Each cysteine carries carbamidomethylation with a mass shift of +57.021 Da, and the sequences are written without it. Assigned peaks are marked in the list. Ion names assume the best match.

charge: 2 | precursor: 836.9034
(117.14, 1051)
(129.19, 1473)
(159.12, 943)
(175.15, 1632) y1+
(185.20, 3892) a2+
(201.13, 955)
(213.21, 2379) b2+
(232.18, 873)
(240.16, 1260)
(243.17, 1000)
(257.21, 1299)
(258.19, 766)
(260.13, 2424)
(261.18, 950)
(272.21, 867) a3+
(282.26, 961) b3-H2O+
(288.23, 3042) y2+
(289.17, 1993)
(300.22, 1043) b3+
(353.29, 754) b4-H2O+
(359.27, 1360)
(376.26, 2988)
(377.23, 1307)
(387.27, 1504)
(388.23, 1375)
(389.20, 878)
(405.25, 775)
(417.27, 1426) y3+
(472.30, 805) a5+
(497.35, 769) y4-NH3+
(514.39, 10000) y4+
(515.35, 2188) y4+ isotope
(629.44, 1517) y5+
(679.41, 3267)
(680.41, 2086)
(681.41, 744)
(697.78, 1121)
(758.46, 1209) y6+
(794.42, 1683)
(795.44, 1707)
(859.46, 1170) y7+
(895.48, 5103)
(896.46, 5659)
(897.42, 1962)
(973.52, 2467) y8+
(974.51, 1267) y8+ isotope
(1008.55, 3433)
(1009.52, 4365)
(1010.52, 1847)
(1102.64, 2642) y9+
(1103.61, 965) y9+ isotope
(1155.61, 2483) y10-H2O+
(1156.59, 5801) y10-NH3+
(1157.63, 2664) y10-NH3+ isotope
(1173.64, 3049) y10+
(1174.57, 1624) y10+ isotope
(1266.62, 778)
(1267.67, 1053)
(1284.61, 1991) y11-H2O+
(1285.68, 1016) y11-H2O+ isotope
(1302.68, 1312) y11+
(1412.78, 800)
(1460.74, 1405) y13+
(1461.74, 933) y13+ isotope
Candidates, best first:
1. IVSAEAENTEDPELR | secure
Modifications: none
Mass error: -1.7 ppm
Intensity explained: 51%
Measured neutral mass: 1671.792 Da
Order not fixed by the main ion series: I1-V2

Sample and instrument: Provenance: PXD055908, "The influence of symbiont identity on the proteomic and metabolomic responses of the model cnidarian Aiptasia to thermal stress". The sample is from Exaiptasia diaphana. Recorded for this sample: material: host tissue fraction (symbionts removed). The enzyme used for digestion was trypsin. Measured on Orbitrap Fusion Lumos (HCD). Expect fragment mass errors of up to 0.5 m/z.